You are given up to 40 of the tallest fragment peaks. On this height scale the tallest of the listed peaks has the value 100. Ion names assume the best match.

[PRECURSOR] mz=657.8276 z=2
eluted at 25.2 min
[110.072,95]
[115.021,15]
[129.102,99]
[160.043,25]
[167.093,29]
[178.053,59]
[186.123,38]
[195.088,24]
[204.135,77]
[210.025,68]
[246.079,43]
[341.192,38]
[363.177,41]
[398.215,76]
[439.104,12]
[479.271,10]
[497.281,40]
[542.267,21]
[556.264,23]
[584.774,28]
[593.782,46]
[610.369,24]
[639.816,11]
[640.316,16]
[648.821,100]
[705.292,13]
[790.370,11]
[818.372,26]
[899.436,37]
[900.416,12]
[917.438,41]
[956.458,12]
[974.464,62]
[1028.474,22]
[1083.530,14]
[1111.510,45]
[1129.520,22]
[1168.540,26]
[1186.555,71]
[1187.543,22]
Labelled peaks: 648.821 [p-H2O^2+]; 129.102 [y1-H2O]; 110.072 [imm H]; 204.135 [y2]; 398.215 [y4]; 1186.555 [y11]; 974.464 [b9]; 593.782 [y11^2+]; 1111.510 [b10]; 917.438 [b8]; 497.281 [y5]; 186.123 [b2]; 341.192 [y3]; 899.436 [y8]; 167.093 [GH-CO internal]; 584.774 [b11^2+]; 818.372 [b7]; 1168.540 [b11]; 195.088 [GH internal]; 610.369 [y6]; 556.264 [b10^2+]; 1129.520 [y10]; 1028.474 [y9]; 1083.530 [a10]; 705.292 [b6]; 956.458 [b9-H2O]; 900.416 [b8-NH3]
Ranked matches:
#1 KGTEC[+57.0215]EIVGHGK 99%
Monoisotopic mass: 1313.6398 Da; Mass error: +0.7 ppm; Matched intensity: 76%; Bonds covered: 10 of 11; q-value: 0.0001; Observed mass: 1313.641 Da; Order not shown by the fragments: C5-E6

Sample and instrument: The protein sample was treated with trypsin for digestion. Instrument and fragmentation method: Q Exactive, HCD.